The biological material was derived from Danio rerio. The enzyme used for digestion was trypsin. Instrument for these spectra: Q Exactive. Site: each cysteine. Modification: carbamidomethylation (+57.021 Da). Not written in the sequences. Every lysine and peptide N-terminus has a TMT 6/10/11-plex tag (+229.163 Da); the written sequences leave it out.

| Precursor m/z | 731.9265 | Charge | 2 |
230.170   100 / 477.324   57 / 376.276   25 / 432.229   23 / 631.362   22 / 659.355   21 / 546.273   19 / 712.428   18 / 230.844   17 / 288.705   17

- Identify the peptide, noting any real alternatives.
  {"SDNLLVDTK": "99%"}

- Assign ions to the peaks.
  376.276 -> y1, 477.324 -> y2, 432.229 -> b2, 546.273 -> b3, 659.355 -> b4, 631.362 -> a4, 230.170 -> whole tag

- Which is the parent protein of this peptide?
  Cytochrome b-c1 complex subunit Rieske, mitochondrial (uqcrfs1, A7MCR1), residues 37 to 45.